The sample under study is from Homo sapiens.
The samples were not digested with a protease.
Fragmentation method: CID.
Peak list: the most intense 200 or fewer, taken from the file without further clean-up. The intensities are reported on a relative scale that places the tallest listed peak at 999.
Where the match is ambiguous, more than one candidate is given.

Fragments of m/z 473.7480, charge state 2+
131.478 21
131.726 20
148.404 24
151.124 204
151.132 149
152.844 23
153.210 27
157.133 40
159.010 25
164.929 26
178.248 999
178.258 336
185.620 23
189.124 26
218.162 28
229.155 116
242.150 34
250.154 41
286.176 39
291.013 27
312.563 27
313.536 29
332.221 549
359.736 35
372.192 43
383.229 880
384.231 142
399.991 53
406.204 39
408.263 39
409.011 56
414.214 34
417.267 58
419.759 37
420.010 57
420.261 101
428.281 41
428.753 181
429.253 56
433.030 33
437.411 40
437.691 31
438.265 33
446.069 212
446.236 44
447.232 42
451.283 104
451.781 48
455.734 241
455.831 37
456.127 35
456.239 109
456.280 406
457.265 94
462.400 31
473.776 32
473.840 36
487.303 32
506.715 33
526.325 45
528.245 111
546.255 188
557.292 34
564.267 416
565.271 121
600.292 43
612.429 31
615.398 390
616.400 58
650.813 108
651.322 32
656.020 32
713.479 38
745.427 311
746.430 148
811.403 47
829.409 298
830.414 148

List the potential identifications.
* ELFSSPPAV [confident]

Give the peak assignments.
189.124,y2
286.176,y3
372.192,b3-18
383.229,y4
384.231,y4 13C
546.255,b5-18
557.292,y6
564.267,b5
565.271,b5 13C
811.403,b8-18
829.409,b8
830.414,b8 13C